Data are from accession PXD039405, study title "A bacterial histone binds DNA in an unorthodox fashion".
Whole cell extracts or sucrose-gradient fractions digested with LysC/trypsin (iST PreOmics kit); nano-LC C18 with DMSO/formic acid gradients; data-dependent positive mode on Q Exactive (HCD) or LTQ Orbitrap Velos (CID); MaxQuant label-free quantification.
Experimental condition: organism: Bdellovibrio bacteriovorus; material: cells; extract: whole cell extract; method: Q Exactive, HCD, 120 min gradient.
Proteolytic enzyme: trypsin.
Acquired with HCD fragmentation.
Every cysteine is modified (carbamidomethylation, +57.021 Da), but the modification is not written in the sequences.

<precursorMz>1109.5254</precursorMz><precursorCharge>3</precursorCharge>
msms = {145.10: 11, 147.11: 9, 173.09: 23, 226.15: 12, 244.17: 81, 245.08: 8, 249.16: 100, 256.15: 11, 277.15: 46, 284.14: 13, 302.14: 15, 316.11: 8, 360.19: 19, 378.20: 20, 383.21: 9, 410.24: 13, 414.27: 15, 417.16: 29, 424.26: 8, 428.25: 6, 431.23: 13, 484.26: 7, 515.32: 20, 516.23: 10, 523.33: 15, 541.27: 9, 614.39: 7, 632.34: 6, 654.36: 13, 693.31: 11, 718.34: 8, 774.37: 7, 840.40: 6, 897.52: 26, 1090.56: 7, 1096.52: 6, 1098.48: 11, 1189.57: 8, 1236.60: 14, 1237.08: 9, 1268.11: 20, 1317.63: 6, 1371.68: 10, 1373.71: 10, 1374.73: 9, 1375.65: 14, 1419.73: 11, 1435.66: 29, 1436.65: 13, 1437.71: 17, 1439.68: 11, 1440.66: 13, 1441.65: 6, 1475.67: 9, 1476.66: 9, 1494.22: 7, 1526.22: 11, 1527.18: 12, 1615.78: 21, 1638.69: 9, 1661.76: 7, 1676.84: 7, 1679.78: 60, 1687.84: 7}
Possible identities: {"YITAEDVGTSVQDMEHIYM(ox)ETPWVTGIPK": "90%"}
Chemical formula: C148H224N34O49S2 | Theoretical neutral mass: 3325.5523 Da | Precursor error: +0.6 ppm | Bond coverage: 13 of 28 | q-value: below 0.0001 | Residues the ladder does not order: Y1-I2, E5-D6, G8-E15, H16-I17, Y18-T21, P22-W23, G26-I27
Fragment annotation:
m/z 145.10: TA-CO internal
m/z 147.11: y_1
m/z 173.09: TA internal
m/z 226.15: y_2-H2O
m/z 244.17: y_2
m/z 245.08: ED internal
m/z 249.16: a_2
m/z 256.15: PW-CO internal
m/z 277.15: b_2
m/z 284.14: PW internal
m/z 302.14: TAE internal
m/z 316.11: AED internal
m/z 360.19: b_3-H2O
m/z 378.20: b_3
m/z 383.21: PWV internal
m/z 414.27: y_4
m/z 417.16: TAED internal
m/z 431.23: b_4-H2O
m/z 484.26: TPWV internal
m/z 515.32: y_5
m/z 614.39: y_6
m/z 654.36: PWVTGI internal
m/z 693.31: b_6
m/z 774.37: b_7-H2O
m/z 897.52: y_8
m/z 1268.11: y_22^2
m/z 1317.63: y_23^2
m/z 1373.71: y_12-CH4SO
m/z 1437.71: y_12
m/z 1439.68: y_25^2
m/z 1476.66: b_26-H2O^2
m/z 1687.84: y_14